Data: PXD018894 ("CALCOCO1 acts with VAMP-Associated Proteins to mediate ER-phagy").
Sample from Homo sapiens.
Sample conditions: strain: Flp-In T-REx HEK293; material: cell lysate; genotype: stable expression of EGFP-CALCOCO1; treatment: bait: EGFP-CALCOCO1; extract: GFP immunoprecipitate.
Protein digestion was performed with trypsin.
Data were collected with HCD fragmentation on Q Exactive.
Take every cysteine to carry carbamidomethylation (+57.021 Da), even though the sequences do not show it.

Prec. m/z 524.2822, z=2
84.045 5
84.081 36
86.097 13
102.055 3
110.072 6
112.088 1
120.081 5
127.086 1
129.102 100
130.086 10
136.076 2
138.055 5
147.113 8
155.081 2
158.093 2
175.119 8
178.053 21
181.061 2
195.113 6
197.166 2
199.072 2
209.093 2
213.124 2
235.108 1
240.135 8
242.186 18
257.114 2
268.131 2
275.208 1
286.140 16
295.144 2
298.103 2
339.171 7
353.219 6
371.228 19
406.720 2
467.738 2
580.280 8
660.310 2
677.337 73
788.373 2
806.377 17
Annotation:
  175.119 y1
  580.280 y6
  677.337 y7
  339.171 y7 2+
  806.377 y8
  467.738 y9 2+
  242.186 b2
  371.228 b3
  158.093 y1-NH3
  660.310 y7-NH3
  788.373 y8-H2O
  353.219 b3-H2O
  127.086 internal PG-CO
  155.081 internal PG
  235.108 internal SF
  84.045 imm. E-H2O
  84.081 imm. K-NH3
  86.097 imm. L/I
  102.055 imm. E
  112.088 imm. R-NH3
  120.081 imm. F
Ranked matches:
  LKEPGGGSFR (prob. 90%)
Modifications: none
Elemental formula: C46H74N14O14
Calculated mass: 1046.5509 Da
Precursor mass error: -1.0 ppm
Bond coverage: 5 of 9
Stretches of unproven order: G5-F9